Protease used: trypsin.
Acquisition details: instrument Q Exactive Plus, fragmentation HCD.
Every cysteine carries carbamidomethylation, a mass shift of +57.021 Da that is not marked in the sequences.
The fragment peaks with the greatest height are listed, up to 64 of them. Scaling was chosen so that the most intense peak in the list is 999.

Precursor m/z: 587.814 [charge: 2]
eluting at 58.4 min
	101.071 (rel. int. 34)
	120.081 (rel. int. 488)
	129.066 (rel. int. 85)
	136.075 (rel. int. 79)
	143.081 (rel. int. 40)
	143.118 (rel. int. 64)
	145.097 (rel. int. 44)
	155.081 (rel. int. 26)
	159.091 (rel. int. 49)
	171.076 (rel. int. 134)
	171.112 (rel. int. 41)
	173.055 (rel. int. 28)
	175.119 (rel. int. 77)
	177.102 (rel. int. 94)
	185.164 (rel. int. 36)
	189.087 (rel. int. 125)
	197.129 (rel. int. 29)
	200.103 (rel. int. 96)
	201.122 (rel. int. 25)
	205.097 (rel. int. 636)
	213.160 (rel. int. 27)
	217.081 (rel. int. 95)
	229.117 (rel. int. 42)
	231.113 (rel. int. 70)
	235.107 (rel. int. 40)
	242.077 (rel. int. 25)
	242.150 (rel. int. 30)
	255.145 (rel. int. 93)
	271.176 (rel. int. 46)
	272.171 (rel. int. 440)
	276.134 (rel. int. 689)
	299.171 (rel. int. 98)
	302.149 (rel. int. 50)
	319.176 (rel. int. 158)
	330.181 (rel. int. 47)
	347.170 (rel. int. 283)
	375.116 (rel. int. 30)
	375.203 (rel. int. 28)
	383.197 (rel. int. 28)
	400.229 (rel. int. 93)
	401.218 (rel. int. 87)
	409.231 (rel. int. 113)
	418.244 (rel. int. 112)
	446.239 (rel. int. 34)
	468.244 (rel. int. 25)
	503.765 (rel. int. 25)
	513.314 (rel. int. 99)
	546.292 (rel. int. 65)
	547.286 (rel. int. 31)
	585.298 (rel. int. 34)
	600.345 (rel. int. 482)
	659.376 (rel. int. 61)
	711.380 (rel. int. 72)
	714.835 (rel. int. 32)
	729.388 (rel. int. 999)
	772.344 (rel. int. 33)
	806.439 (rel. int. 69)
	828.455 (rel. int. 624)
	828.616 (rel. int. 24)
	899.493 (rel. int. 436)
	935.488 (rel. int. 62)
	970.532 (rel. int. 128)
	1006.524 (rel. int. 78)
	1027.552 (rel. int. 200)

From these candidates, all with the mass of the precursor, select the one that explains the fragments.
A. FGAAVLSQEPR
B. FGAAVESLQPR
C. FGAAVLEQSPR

B (FGAAVESLQPR). Looking at matched b and y ions, we get 12 for A, 14 for B and 11 for C.

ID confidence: high
Peak assignments: 175.119 -> y1 | 272.171 -> y2 | 400.229 -> y3 | 513.314 -> y4 | 600.345 -> y5 | 729.388 -> y6 | 828.455 -> y7 | 899.493 -> y8 | 970.532 -> y9 | 1027.552 -> y10 | 205.097 -> b2 | 276.134 -> b3 | 347.170 -> b4 | 446.239 -> b5 | 255.145 -> y2-NH3 | 711.380 -> y6-H2O | 177.102 -> a2 | 319.176 -> a4 | 418.244 -> a5 | 129.066 -> internal GA | 143.081 -> internal AA | 143.118 -> internal AV-CO | 171.112 -> internal AV | 189.087 -> internal ES-CO | 200.103 -> internal GAA | 201.122 -> internal SL | 217.081 -> internal ES | 229.117 -> internal VE | 242.150 -> internal LQ | 299.171 -> internal GAAV | 101.071 -> immonium Q | 120.081 -> immonium F